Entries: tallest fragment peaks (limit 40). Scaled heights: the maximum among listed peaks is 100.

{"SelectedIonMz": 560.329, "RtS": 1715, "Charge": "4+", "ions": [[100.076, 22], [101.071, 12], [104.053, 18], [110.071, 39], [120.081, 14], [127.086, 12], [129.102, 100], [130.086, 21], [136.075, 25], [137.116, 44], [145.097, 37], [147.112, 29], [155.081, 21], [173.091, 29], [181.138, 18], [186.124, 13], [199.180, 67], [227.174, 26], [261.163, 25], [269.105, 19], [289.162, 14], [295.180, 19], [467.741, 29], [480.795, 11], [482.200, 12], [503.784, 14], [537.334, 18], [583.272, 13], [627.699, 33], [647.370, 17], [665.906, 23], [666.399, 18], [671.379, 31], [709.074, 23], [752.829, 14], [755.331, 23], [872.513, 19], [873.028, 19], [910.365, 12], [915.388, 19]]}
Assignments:
  147.112 y1
  647.370 y6
  480.795 y9^2
  537.334 y10^2
  665.906 y13^2
  872.513 y17^2
  627.699 y18^3
  671.379 y19^3
  503.784 y19^4
  709.074 y20^3
  227.174 b2
  129.102 y1-H2O
  130.086 y1-NH3
  199.180 a2
  104.053 Imm-M
  110.071 Imm-H
Candidates, best first:
  LLMHGKEVGSIIGKKGESVKK	90%
Modifications: none
Molecular formula: C99H176N28O28S
Backbone bonds with an ion: 9 of 20
Organism: Homo sapiens
Measured neutral mass: 2237.287 Da
Stretches of unproven order: G5-V8, G9-I11, G13-K15, G16-K20

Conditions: Taxon: Homo sapiens. The sample: material: cell lysate; method: SILAC, Q Exactive; silac pair: MCF-10A vs MCF-7. For digestion, trypsin was used. Fragmented using HCD.